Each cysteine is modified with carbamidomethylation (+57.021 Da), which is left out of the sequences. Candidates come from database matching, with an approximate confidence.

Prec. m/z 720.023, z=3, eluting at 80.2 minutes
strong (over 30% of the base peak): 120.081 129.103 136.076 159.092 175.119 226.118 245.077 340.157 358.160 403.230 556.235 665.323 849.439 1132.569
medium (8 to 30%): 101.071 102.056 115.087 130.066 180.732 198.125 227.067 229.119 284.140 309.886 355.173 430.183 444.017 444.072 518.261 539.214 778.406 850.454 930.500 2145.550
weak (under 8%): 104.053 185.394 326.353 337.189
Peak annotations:
- 175.119: y1 +R
- 403.230: y3 +VE
- 518.261: y4 +D
- 665.323: y5 +F
- 778.406: y6 +L
- 849.439: y7 +A
- 1132.569: y9 +PW
- 245.077: b2 +ED
- 358.160: b3 +L
- 227.067: b2-H2O
- 102.056: a1
- 198.125: internal PQ-CO
- 226.118: internal PQ
- 229.119: internal DL
- 284.140: internal PW
- 355.173: internal PWA
- 556.235: internal PQNTD
- 101.071: Imm-Q
- 120.081: Imm-F
- 159.092: Imm-W
Call: EDLIPQNTDPWALFDVER
Estimated confidence: 0.99
Modified residues: none | Molecular formula: C97H144N24O32 | Calculated mass: 2157.0378 Da | Share of listed intensity explained: 72% | Protein match: Flagellar M-ring protein FliF (HMPREF9195_02248, A0AA87TE27) | Protein positions: 104-121 | Residues the ladder does not order: E1-D2, I4-D9, P10-W11, V16-E17

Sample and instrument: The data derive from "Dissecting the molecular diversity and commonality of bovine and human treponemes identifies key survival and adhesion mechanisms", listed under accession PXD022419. Experimental condition: material: cell pellet. The proteins underwent trypsin digestion. Acquisition was done on Q Exactive.